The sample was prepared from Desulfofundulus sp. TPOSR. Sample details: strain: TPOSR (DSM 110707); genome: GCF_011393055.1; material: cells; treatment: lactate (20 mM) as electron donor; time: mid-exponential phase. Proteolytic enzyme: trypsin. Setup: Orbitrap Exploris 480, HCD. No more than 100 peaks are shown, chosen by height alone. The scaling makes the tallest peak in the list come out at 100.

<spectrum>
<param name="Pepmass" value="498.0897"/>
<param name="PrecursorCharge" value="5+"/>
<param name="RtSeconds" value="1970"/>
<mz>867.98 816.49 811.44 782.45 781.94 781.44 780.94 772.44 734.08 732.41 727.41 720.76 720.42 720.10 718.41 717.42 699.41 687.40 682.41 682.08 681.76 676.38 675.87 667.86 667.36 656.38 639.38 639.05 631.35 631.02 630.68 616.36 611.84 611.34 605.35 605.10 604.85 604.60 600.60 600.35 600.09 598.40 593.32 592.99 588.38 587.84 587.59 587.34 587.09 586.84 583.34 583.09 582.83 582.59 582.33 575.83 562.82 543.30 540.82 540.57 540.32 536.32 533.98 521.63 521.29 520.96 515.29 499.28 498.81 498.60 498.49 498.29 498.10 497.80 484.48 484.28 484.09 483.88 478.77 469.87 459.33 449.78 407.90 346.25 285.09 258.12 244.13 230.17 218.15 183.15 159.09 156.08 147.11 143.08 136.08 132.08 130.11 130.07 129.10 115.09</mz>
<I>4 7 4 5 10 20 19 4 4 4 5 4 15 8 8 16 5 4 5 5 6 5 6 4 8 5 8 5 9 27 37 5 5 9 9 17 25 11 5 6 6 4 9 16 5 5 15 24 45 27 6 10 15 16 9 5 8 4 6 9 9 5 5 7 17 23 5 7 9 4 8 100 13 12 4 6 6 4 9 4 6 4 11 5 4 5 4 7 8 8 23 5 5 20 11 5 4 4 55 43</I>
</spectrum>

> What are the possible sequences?
AAWDKILKPIQDKYVEELKAK 0.99

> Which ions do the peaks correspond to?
[(115.09, "a(2)"), (129.10, "y(1)-H2O"), (130.11, "y(1)-H2O M+1"), (136.08, "immonium Y"), (143.08, "b(2)"), (147.11, "y(1)"), (159.09, "immonium W"), (218.15, "y(2)"), (230.17, "y(4)^2"), (346.25, "y(3)"), (459.33, "y(4)"), (483.88, "y(20)^5"), (484.09, "y(20)^5 M+1"), (484.28, "y(20)^5 M+2"), (484.48, "y(20)^5 M+3"), (520.96, "y(13)^3"), (521.29, "y(13)^3 M+1"), (582.33, "internal PIQDK"), (588.38, "y(5)"), (639.05, "y(16)^3"), (639.38, "y(16)^3 M+1"), (667.36, "b(6)-H2O"), (675.87, "y(11)^2"), (681.76, "y(17)^3"), (699.41, "y(6)-H2O"), (717.42, "y(6)"), (718.41, "y(6) M+1"), (720.10, "y(18)^3"), (720.42, "y(18)^3 M+1"), (720.76, "y(18)^3 M+2"), (732.41, "y(12)^2"), (780.94, "y(13)^2"), (781.44, "y(13)^2 M+1"), (781.94, "y(13)^2 M+2"), (782.45, "y(13)^2 M+3"), (816.49, "y(7)")]